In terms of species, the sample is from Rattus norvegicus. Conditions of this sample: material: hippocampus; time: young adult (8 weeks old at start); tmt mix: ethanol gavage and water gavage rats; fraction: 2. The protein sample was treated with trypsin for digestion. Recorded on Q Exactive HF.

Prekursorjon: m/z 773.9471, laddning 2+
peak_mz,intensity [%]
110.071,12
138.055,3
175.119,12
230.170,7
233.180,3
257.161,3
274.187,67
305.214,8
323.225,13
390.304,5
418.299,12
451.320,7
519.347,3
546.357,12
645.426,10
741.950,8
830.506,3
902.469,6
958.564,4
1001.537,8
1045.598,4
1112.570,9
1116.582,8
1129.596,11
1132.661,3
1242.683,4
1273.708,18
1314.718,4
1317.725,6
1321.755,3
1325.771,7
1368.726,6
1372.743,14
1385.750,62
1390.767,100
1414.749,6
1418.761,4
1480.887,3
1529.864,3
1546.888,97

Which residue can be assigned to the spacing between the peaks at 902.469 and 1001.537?
Observed difference: 99.068. Matching residue: valine (V). Residue mass: 99.068.

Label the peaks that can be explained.
ion	m/z
y1	175.119
y2	274.187
y8	902.469
y9	1001.537
y10	1129.596
b1	418.299
b2	546.357
b3	645.426
b5	830.506
b6	958.564
b7	1045.598
b9	1273.708
y2-NH3	257.161
y10-NH3	1112.570
a1	390.304
precursor	1546.888
tag ion	305.214

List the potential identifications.
[TMTpro]-LQVQGQSIDVR - very strong, 99%

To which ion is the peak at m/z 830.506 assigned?
The ion observed at m/z 830.506 is b5. It represents the first 5 residues (LQVQG), charge 1+.